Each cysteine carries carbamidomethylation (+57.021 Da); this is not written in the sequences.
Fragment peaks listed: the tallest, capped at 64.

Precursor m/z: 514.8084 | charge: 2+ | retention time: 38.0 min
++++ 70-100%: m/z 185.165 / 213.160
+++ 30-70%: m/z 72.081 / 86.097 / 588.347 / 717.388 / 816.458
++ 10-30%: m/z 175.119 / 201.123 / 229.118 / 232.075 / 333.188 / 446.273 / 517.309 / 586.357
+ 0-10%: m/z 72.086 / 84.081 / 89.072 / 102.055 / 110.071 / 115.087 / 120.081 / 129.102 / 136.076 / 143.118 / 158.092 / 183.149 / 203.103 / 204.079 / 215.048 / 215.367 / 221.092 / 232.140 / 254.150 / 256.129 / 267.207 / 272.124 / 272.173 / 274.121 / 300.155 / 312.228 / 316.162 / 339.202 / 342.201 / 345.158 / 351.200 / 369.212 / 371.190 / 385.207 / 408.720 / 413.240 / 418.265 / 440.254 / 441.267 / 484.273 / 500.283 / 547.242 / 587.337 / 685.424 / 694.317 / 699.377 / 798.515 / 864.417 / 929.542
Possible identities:
* VLVEAAITGR | firm, 99%
Mods: none | Theoretical neutral mass: 1027.6026 Da | Cleavages seen: 9 of 9 | Protein: D-alanine--D-alanine ligase (ddlA, Q0RDM2) | Taxon: Frankia alni | Measured neutral mass: 1027.602 Da | Order not fixed by the main ion series: none
Peak labels: 185.17 (a2), 213.16 (b2), 717.39 (y7), 816.46 (y8), 588.35 (y6), 86.10 (immonium L/I), 72.08 (immonium V), 517.31 (y5), 229.12 (int VE), 446.27 (y4), 201.12 (int VE-CO), 175.12 (y1), 333.19 (y3), 300.16 (int VEA), 312.23 (b3), 232.14 (y2), 699.38 (y7-H2O), 929.54 (y9), 371.19 (int VEAA), 342.20 (int LVE), 316.16 (y3-NH3), 158.09 (y1-NH3), 413.24 (int LVEA), 441.27 (b4), 102.06 (immonium E), 500.28 (y5-NH3), 272.12 (int EAA), 385.21 (int EAAI)
Another precursor seems to contribute: ACLVPASLAK (2+), giving 232.08 (b2), 345.16 (b3), 418.27 (y4), 586.36 (y6), 685.42 (y7)

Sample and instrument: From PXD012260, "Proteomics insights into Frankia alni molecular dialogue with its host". The sample was obtained from Frankia alni ACN14a. Experimental condition: strain: ACN14a. The digest was prepared with trypsin. MS/MS acquired on Q Exactive.